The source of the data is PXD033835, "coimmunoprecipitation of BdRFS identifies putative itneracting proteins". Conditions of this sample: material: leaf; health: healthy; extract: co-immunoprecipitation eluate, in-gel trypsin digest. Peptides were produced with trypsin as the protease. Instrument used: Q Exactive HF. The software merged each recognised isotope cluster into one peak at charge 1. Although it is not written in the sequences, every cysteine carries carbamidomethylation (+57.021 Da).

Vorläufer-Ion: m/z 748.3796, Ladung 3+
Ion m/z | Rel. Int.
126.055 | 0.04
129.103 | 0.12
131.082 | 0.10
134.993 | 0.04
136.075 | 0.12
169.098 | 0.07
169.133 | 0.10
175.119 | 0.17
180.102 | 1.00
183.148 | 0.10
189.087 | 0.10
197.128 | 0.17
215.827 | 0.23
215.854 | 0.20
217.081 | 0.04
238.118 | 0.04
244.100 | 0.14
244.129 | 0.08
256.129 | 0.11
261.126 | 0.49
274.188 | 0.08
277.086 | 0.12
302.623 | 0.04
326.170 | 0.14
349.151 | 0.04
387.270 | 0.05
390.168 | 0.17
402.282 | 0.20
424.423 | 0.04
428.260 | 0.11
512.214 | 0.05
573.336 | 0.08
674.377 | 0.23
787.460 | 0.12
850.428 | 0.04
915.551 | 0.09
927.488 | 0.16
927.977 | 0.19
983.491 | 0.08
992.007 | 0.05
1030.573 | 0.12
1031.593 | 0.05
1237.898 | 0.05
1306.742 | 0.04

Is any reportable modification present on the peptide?
Yes, the peptide has oxidation on M2.

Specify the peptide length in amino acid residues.
19 amino acid residues.

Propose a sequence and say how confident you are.
LM[Oxidation]EPGTYEYLDKITGELVR
Chance of being right: 99%

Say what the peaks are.
y1 (175.119), y2 (274.188), y3 (387.270), y5 (573.336), y6 (674.377), y7 (787.460), y8 (915.551), y9 (1030.573), y11 (1306.742), y16²⁺ (927.488), y17²⁺ (992.007), b2 (261.126), b3 (390.168), y17-NH3²⁺ (983.491), b2-CH4SO (197.128), b3-CH4SO (326.170), int(PGT-H2O) (238.118), int(PGT) (256.129), imm Y (136.075)

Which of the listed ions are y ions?
y1, y2, y3, y5, y6, y7, y8, y9, y11, y16 and y17.